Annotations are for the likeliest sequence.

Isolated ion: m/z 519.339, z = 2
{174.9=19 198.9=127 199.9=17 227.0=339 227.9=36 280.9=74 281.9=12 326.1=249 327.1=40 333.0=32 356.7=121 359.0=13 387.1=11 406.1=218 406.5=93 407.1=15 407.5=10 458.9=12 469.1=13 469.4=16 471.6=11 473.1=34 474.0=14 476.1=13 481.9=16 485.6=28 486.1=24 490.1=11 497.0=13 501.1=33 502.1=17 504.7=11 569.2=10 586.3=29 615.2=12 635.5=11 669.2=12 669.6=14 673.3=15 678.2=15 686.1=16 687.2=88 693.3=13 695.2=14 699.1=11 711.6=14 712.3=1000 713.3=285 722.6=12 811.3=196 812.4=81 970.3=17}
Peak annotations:
486.1 → y4
712.3 → y6 +PE
356.7 → y6++
811.3 → y7 +V
406.1 → y7++
227.0 → b2 +LL
326.1 → b3 +V
198.9 → a2
713.3 → y6 isotope
812.4 → y7 isotope
Potential peptides:
1) LLVPEVLVR | confident, 99%
PTMs: none
Calculated mass: 1036.6645 Da
Explained intensity: 74%
Bonds covered: 3 of 8
Measured neutral mass: 1036.663 Da
Stretches of unproven order: P4-E5, V6-R9

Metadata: The sample originates from Rhizobium cf. leguminosarum. Sample details: material: whole cell lysate; treatment: sulfoquinovose. The digesting enzyme was trypsin. Mass spectrometer LTQ Orbitrap Elite, fragmentation CID. The fragment scans are low resolution (about ±0.5 m/z).